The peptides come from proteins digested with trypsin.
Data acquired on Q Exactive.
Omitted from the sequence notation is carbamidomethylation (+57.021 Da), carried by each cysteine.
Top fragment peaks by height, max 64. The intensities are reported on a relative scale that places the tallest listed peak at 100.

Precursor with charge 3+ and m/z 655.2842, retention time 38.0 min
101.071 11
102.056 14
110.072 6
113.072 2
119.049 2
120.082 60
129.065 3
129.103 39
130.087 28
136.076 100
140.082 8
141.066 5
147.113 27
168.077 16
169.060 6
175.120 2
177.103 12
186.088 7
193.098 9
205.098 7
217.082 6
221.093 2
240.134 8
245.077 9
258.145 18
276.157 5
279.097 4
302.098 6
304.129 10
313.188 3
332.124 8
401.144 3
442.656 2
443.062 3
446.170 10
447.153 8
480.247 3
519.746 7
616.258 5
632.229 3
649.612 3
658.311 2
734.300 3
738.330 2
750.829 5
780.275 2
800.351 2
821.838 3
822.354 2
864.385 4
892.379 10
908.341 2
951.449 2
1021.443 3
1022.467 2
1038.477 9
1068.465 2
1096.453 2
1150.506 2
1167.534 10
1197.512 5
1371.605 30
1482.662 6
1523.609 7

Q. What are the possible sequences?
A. QGYDEGFESGREEGFEK (99%)

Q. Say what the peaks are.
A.
Y immonium 136.076
F immonium 120.082
y1-H2O+ 129.103
y12+ 1371.605
y1-NH3+ 130.087
y1+ 147.113
y2-H2O+ 258.145
b2-H2O+ 168.077
E immonium 102.056
internal-GF-CO 177.103
a1+ 101.071
b4-H2O+ 446.170
y10+ 1167.534
internal-GY-CO 193.098
internal-DE 245.077
y9+ 1038.477
b3-NH3+ 332.124
b4-NH3+ 447.153
b14-H2O+ 1523.609
y9++ 519.746
b2+ 186.088
internal-GF 205.098
y13-H2O+ 1482.662
internal-ES 217.082
internal-DEG 302.098
b2-NH3+ 169.060
y13++ 750.829
y2+ 276.157
internal-YD 279.097
b13-NH3++ 734.300
precursor-NH3+++ 649.612
y4+ 480.247
y9-NH3+ 1021.443
b6-H2O+ 632.229
b8-H2O+ 908.341
y10-NH3+ 1150.506
y8+ 951.449
b7-NH3+ 780.275
y6+ 738.330
internal-GY 221.093

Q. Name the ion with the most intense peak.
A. mz=136.076; ion=Y immonium; description=the immonium ion of tyrosine

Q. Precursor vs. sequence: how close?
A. A theoretical m/z of 655.2817 puts the error at +3.9 ppm.

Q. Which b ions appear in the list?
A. b2.

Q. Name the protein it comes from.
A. Flagellar assembly protein FliH (fliH, A0A0B7GVY6, Treponema phagedenis), residues 136 to 152.